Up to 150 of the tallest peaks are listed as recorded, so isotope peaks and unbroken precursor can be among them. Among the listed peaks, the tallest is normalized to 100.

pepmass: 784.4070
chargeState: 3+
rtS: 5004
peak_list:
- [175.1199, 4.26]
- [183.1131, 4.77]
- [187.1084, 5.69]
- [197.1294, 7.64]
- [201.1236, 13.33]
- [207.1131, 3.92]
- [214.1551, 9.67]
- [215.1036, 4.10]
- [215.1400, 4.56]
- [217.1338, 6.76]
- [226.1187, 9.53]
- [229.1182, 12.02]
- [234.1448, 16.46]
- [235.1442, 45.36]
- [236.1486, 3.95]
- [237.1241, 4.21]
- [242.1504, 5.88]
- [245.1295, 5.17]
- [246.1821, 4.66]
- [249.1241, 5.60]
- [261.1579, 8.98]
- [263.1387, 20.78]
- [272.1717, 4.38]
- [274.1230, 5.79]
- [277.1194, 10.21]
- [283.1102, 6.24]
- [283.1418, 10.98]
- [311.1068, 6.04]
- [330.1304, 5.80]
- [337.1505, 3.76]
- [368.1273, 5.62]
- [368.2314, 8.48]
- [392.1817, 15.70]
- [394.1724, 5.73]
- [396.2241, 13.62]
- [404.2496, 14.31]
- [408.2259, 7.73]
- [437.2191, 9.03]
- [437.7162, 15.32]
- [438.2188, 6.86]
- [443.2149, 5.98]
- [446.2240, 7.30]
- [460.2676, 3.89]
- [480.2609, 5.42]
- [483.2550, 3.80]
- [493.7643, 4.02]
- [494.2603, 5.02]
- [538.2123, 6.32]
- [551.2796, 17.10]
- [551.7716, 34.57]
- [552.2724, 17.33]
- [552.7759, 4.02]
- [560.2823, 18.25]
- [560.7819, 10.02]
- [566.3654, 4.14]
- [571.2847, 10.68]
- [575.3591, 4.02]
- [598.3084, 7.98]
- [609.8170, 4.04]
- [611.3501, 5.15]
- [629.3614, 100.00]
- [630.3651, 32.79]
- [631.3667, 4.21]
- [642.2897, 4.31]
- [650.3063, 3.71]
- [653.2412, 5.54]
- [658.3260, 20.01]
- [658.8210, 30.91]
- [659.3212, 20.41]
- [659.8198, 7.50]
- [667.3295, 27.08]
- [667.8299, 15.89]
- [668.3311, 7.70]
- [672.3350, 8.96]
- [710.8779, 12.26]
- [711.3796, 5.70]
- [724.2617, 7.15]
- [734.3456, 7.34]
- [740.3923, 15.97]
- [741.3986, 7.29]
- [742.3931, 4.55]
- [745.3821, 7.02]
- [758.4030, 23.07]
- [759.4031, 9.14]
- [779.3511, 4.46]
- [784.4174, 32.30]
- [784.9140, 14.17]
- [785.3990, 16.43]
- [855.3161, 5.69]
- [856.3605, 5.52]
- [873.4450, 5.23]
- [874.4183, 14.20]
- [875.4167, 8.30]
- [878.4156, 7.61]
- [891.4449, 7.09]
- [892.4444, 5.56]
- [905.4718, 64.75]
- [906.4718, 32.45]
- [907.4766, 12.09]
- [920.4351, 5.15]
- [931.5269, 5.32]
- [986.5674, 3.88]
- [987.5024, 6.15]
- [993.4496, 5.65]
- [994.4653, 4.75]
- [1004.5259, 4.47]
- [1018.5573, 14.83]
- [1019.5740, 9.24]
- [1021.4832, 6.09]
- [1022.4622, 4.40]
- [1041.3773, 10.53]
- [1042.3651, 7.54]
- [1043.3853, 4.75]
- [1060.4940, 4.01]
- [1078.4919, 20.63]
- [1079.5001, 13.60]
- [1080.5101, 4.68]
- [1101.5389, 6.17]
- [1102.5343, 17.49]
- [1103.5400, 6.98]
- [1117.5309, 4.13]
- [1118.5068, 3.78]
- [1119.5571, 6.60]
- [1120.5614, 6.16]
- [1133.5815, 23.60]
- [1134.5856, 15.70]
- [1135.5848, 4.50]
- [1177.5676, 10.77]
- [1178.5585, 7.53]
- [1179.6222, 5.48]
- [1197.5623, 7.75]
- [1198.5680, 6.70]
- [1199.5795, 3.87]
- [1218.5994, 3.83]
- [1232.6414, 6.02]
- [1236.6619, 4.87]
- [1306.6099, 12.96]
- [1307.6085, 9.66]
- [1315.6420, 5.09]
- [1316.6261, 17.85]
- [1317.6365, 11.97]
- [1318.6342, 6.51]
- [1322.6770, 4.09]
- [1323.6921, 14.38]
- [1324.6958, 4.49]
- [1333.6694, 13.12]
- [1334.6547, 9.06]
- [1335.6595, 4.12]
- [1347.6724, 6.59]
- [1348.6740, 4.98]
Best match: QLVHHFEIDVDIFEPQGISK 99%
Modified residues: none
Formula: C108H163N27O32
Monoisotopic mass: 2350.1957 Da
Precursor mass error: +1.5 ppm
Matched intensity: 62%
Cleavages seen: 11 of 19
Peak annotations: 183.1131 = internal-IS-H2O | 187.1084 = internal-DV-CO | 201.1236 = internal-IS | 214.1551 = a2 | 215.1036 = internal-DV | 226.1187 = internal-PQ | 229.1182 = internal-ID | 234.1448 = y2 | 242.1504 = b2 | 249.1241 = internal-FE-CO | 261.1579 = internal-IF | 277.1194 = internal-FE | 283.1418 = internal-PQG | 330.1304 = internal-DVD | 396.2241 = internal-PQGI | 404.2496 = y4 | 437.2191 = b7-H2O^2+ | 437.7162 = b7-NH3^2+ | 438.2188 = b7-NH3^2+ isotope | 443.2149 = internal-IDVD | 446.2240 = b7^2+ | 460.2676 = b4-H2O | 483.2550 = internal-PQGIS | 493.7643 = b8-H2O^2+ | 494.2603 = b8-NH3^2+ | 551.2796 = b9-H2O^2+ | 551.7716 = b9-NH3^2+ | 552.2724 = b9-NH3^2+ isotope | 552.7759 = b9-NH3^2+ 2nd isotope | 560.2823 = b9^2+ | 560.7819 = b9^2+ isotope | 598.3084 = b5-NH3 | 609.8170 = b10^2+ | 611.3501 = y6-H2O | 629.3614 = y6 | 630.3651 = y6 isotope | 631.3667 = y6 2nd isotope | 658.3260 = b11-H2O^2+ | 658.8210 = b11-NH3^2+ | 659.3212 = b11-NH3^2+ isotope | 659.8198 = b11-NH3^2+ 2nd isotope | 667.3295 = b11^2+ | 667.8299 = b11^2+ isotope | 668.3311 = b11^2+ 2nd isotope | 740.3923 = y7-H2O | 741.3986 = y7-H2O isotope | 745.3821 = b6-NH3 | 758.4030 = y7 | 759.4031 = y7 isotope | 874.4183 = b7-NH3 | 875.4167 = b7-NH3 isotope | 891.4449 = b7 | 892.4444 = b7 isotope | 905.4718 = y8 | 906.4718 = y8 isotope | 907.4766 = y8 2nd isotope | 987.5024 = b8-NH3 | 1004.5259 = b8 | 1018.5573 = y9 | 1101.5389 = b9-H2O | 1102.5343 = b9-NH3 | 1103.5400 = b9-NH3 isotope | 1119.5571 = b9 | 1120.5614 = b9 isotope | 1133.5815 = y10 | 1134.5856 = y10 isotope | 1135.5848 = y10 2nd isotope | 1232.6414 = y11 | 1315.6420 = b11-H2O | 1316.6261 = b11-NH3 | 1317.6365 = b11-NH3 isotope | 1318.6342 = b11-NH3 2nd isotope | 1347.6724 = y12 | 1348.6740 = y12 isotope

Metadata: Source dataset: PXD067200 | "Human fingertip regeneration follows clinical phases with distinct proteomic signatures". In terms of species, the sample is from Homo sapiens. Recorded for this sample: material: wound fluid; clinical group: fingertip amputation wound; treatment: silicone finger cap. Digested with trypsin. Spectra were acquired on Q Exactive HF.